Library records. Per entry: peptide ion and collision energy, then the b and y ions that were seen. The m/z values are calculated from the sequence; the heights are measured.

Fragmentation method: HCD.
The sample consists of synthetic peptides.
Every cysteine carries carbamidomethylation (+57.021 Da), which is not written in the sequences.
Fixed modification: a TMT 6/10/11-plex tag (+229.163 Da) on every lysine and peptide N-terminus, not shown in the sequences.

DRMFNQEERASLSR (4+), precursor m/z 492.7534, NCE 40
(175.119,87) (y1)
(251.153,32) (b2^2)
(262.151,26) (y2)
(316.673,7) (b3^2)
(345.197,86) (b1)
(375.235,20) (y3)
(390.207,7) (b4^2)
(409.728,100) (y7^2)
(447.229,36) (b5^2)
(462.267,47) (y4)
(474.249,25) (y8^2)
(479.237,20) (b9^3)
(501.298,5) (b2)
(511.258,42) (b6^2)
(531.926,13) (b11^3)
(533.304,57) (y5)
(538.278,26) (y9^2)
(541.939,17) (y13^3)
(569.621,5) (b12^3)
(575.779,50) (b7^2)
(595.300,33) (y10^2)
(598.632,16) (b13^3)
(640.301,22) (b8^2)
(668.834,24) (y11^2)
(734.354,12) (y12^2)
(797.386,3) (b11^2)
(893.450,3) (b5)

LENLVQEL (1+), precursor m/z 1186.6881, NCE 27
(343.254,10) (b1)
(389.203,3) (y3)
(472.297,22) (b2)
(586.340,22) (b3)
(699.424,59) (b4)
(798.492,100) (b5)
(926.551,52) (b6)
(1055.593,58) (b7)

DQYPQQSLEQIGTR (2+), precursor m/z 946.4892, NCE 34
(175.119,22) (y1)
(276.167,4) (y2)
(333.188,18) (y3)
(345.197,86) (b1)
(446.272,14) (y4)
(473.256,100) (b2)
(574.331,31) (y5)
(628.833,4) (y11^2)
(636.319,94) (b3)
(703.373,8) (y6)
(733.372,4) (b4)
(816.457,4) (y7)
(861.430,10) (b5)
(903.489,12) (y8)
(989.489,8) (b6)
(1031.548,6) (y9)
(1076.521,6) (b7)
(1159.607,2) (y10)
(1189.605,4) (b8)
(1256.659,43) (y11)
(1318.648,6) (b9)
(1419.723,6) (y12)
(1547.781,4) (y13)

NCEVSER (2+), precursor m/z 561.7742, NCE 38
(175.119,100) (y1)
(344.213,21) (b1)
(391.194,12) (y3)
(490.262,24) (y4)
(504.244,17) (b2)
(619.305,7) (y5)
(633.286,60) (b3)
(732.355,47) (b4)
(779.335,14) (y6)
(819.387,26) (b5)
(948.429,34) (b6)

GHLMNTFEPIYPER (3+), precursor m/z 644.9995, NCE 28
(175.119,5) (y1)
(269.171,11) (b3^2)
(334.691,9) (b4^2)
(387.711,35) (y6^2)
(391.713,29) (b5^2)
(401.214,18) (y3)
(424.251,18) (b2)
(442.237,42) (b6^2)
(515.771,15) (b7^2)
(537.335,16) (b3)
(564.278,24) (y4)
(580.292,44) (b8^2)
(628.818,7) (b9^2)
(633.312,2) (y10^2)
(668.375,15) (b4)
(677.362,9) (y5)
(685.360,2) (b10^2)
(774.414,100) (y6)
(782.418,7) (b5)
(883.466,5) (b6)
(903.457,25) (y7)
(1030.534,4) (b7)
(1050.526,15) (y8)
(1151.573,4) (y9)
(1159.577,11) (b8)
(1265.616,5) (y10)

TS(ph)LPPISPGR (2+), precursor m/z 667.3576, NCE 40
(175.119,52) (y1)
(232.140,3) (y2)
(329.193,36) (y3)
(331.218,40) (b1)
(362.211,6) (y7^2)
(416.225,23) (y4)
(498.216,7) (b2)
(611.300,10) (b3)
(626.362,21) (y6)
(723.415,100) (y7)
(836.499,21) (y8)

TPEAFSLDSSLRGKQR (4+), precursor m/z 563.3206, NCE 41
(175.119,70) (y1)
(303.178,3) (y2)
(331.218,91) (b1)
(358.563,2) (y7^3)
(359.232,11) (y4^2)
(387.574,94) (y8^3)
(425.916,3) (y9^3)
(428.271,2) (b2)
(463.611,3) (y10^3)
(492.621,14) (y11^3)
(537.341,6) (y7^2)
(541.644,7) (y12^3)
(557.313,100) (b3)
(565.323,6) (y13^3)
(580.857,90) (y8^2)
(628.350,99) (b4)
(638.370,32) (y9^2)
(640.688,8) (y15^3)
(692.721,3) (b15^3)
(694.912,23) (y10^2)
(717.457,8) (y4)
(738.428,47) (y11^2)
(775.419,17) (b5)
(811.962,13) (y12^2)
(847.481,17) (y13^2)
(862.451,10) (b6)
(912.002,8) (y14^2)
(960.529,6) (y15^2)
(1090.562,7) (b8)

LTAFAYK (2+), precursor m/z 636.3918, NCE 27
(343.254,100) (b1)
(376.276,42) (y1)
(444.302,45) (b2)
(515.339,44) (b3)
(539.339,38) (y2)
(610.376,52) (y3)
(662.407,40) (b4)
(733.445,31) (b5)
(757.445,38) (y4)
(828.482,30) (y5)
(896.508,12) (b6)
(929.529,61) (y6)

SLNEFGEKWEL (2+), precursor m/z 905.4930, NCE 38
(317.202,100) (b1)
(430.286,47) (b2)
(447.224,2) (y3)
(544.329,60) (b3)
(673.372,93) (b4)
(682.385,74) (b8^2)
(775.424,36) (b9^2)
(804.482,48) (y4)
(820.440,41) (b5)
(839.946,66) (b10^2)
(877.462,28) (b6)
(933.524,12) (y5)
(990.546,42) (y6)
(1006.504,58) (b7)
(1137.614,35) (y7)
(1266.657,11) (y8)
(1380.700,20) (y9)
(1493.784,9) (y10)

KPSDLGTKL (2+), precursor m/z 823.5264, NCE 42
(443.774,9) (b4^2)
(489.360,18) (y2)
(579.350,2) (b7^2)
(587.428,100) (b1)
(590.407,10) (y3)
(647.429,26) (y4)
(684.481,2) (b2)
(757.979,4) (b8^2)
(760.513,31) (y5)
(771.513,3) (b3)
(875.540,5) (y6)
(886.540,43) (b4)
(962.572,3) (y7)
(999.624,4) (b5)
(1056.645,3) (b6)
(1059.625,51) (y8)
(1157.693,1) (b7)

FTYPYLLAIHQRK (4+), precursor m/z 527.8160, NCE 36
(330.721,3) (y3^2)
(365.571,2) (y7^3)
(376.276,8) (y1)
(377.239,10) (b1)
(399.251,10) (y4^2)
(455.793,15) (y5^2)
(478.286,44) (b2)
(489.971,2) (y10^3)
(491.311,58) (y6^2)
(547.853,100) (y7^2)
(604.395,82) (y8^2)
(641.350,97) (b3)
(660.435,2) (y3)
(685.927,36) (y9^2)
(734.453,18) (y10^2)
(738.402,3) (b4)
(797.494,4) (y4)
(901.466,33) (b5)
(910.578,2) (y5)
(981.616,2) (y6)
(1014.550,6) (b6)
(1094.700,1) (y7)

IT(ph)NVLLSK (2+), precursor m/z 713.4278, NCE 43
(343.254,95) (b1)
(376.276,89) (y1)
(463.308,100) (y2)
(576.392,68) (y3)
(689.476,60) (y4)
(737.380,6) (b4)
(788.544,15) (y5)
(902.587,20) (y6)

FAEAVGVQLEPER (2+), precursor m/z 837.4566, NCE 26
(175.119,45) (y1)
(377.239,45) (b1)
(401.214,100) (y3)
(448.276,24) (b2)
(530.257,11) (y4)
(577.318,48) (b3)
(643.341,10) (y5)
(648.355,33) (b4)
(747.424,49) (b5)
(771.400,16) (y6)
(804.445,21) (b6)
(870.468,9) (y7)
(903.514,31) (b7)
(927.489,49) (y8)
(1026.558,22) (y9)
(1031.572,24) (b8)
(1097.595,38) (y10)
(1144.656,18) (b9)
(1226.638,22) (y11)
(1273.699,75) (b10)
(1297.675,43) (y12)
(1499.794,18) (b12)